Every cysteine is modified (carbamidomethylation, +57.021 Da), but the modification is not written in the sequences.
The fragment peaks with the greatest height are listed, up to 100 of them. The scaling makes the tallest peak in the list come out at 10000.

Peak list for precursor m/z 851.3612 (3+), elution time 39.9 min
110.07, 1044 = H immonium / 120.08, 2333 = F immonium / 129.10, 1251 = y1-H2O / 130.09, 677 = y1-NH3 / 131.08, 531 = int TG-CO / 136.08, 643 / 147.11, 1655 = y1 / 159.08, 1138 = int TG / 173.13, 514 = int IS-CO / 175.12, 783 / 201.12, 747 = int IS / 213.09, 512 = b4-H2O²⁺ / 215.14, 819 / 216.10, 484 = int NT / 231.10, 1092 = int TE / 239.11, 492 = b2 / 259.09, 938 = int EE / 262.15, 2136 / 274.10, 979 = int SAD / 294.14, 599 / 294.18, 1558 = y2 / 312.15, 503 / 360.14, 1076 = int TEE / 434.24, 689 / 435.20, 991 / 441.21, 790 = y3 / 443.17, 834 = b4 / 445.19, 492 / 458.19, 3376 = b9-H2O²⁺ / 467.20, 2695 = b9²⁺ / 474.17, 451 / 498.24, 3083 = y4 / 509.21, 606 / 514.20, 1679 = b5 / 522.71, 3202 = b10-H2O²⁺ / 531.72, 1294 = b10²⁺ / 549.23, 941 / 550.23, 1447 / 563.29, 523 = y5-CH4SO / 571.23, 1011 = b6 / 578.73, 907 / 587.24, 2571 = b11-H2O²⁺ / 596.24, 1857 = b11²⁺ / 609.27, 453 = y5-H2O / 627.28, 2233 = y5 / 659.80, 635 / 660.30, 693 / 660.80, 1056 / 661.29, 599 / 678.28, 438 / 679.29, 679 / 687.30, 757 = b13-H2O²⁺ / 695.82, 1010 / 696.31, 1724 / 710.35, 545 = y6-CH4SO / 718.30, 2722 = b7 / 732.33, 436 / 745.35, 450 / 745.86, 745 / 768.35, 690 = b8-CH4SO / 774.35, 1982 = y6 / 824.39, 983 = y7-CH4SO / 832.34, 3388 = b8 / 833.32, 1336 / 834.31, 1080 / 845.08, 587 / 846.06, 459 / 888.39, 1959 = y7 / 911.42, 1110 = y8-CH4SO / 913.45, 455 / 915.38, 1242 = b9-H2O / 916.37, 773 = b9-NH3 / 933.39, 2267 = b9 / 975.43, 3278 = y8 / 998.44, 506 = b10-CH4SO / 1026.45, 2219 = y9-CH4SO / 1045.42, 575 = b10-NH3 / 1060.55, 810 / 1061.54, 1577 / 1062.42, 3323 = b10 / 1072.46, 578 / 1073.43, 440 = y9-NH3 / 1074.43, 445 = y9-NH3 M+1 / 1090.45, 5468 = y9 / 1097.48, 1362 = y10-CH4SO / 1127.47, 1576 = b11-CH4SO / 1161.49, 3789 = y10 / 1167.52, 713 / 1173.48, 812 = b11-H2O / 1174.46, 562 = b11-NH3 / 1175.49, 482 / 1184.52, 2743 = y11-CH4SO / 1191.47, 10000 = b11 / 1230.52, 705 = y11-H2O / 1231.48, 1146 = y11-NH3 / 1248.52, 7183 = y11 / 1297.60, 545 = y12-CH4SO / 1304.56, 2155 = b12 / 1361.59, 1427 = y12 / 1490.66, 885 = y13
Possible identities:
* HTGM(ox)AGFNTEEISADSNFEGM(ox)FK, 99%
Elemental formula: C108H158N28O40S2
Intensity explained: 80%
Neutral mass: 2551.062 Da
Residues whose order the peaks leave open: H1-T2, G3-M4

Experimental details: Sample: Scophthalmus maximus. Peptides were produced with trypsin as the protease. MS/MS on Q Exactive HF, fragmentation by HCD.